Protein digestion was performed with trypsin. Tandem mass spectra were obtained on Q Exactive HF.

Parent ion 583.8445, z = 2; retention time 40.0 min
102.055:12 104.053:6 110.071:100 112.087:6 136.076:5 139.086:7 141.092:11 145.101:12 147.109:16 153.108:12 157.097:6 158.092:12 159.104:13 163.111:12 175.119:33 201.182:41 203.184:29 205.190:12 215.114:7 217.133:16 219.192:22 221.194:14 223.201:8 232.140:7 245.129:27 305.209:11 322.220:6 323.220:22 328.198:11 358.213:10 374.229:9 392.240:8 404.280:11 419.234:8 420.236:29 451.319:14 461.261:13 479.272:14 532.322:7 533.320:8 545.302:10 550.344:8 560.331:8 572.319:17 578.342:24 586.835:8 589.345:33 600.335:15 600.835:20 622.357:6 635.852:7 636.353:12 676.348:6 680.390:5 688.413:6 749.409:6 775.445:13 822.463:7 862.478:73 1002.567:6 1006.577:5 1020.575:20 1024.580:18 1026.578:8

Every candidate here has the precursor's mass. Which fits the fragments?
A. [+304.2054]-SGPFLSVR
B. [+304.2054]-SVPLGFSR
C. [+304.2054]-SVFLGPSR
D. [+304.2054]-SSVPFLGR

Candidate D.

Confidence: 0.99
Explained peaks:
* 112.09 = imm. R-NH3
* 158.09 = y1-NH3
* 175.12 = y1
* 215.11 = y2-NH3
* 232.14 = y2
* 328.20 = y3-NH3
* 358.21 = int(PFL)
* 392.24 = b1
* 461.26 = b2-H2O
* 479.27 = b2
* 550.34 = a3
* 560.33 = b3-H2O
* 572.32 = y5-NH3
* 578.34 = b3
* 589.35 = y5
* 688.41 = y6
* 775.45 = y7
* 822.46 = b5